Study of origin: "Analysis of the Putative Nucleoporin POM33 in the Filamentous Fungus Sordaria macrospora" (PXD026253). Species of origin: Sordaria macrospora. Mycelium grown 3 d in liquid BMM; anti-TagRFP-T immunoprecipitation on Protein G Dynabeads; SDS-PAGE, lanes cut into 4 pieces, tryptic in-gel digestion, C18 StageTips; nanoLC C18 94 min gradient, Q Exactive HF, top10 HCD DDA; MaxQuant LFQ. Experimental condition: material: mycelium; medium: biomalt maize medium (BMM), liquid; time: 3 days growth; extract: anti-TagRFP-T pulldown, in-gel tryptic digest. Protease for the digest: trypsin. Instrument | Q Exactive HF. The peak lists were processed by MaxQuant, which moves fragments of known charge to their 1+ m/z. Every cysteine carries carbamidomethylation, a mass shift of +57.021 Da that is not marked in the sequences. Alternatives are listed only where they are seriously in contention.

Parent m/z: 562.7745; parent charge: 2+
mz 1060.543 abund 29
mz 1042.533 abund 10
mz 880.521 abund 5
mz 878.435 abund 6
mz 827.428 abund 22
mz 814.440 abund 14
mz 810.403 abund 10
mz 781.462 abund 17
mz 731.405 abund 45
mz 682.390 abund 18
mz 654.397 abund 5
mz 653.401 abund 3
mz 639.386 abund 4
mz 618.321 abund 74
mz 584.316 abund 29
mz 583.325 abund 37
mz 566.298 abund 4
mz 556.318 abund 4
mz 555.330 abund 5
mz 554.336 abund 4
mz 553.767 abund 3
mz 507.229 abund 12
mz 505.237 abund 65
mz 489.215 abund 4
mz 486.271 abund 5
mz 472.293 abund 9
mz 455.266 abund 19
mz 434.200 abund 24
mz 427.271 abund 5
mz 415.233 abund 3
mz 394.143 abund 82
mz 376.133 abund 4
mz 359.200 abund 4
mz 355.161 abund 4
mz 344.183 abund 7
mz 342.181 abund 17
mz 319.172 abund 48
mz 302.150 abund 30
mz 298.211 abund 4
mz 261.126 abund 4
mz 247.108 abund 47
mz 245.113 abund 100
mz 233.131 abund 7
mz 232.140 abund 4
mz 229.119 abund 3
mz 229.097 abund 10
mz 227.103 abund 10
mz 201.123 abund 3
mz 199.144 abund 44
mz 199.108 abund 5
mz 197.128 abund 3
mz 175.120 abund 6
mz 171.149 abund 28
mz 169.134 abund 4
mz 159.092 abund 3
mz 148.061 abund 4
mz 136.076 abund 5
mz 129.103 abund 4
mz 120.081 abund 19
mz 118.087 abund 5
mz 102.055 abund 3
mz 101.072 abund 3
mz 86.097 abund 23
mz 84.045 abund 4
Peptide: [+27.9949]-FAM[+15.9949]LLADSGR
How sure: fair, 75%
Precursor neutral mass: 1123.534 Da
Peak labels: 394.143 [b3]; 618.321 [y6]; 505.237 [y5]; 319.172 [y3]; 247.108 [b2]; 731.405 [y7]; 302.150 [y3-NH3]; 434.200 [y4]; 86.097 [imm L/I]; 120.081 [imm F]; 814.440 [y8-CH4SO]; 507.229 [b4]; 229.097 [b2-H2O]; 233.131 [internal M[+15.9949]L-CO]; 175.120 [y1]; 878.435 [y8]; 489.215 [b4-H2O]; 376.133 [b3-H2O]; 261.126 [internal M[+15.9949]L]; 232.140 [y2]; 298.211 [internal LLA]; 553.767 [p-H2O++]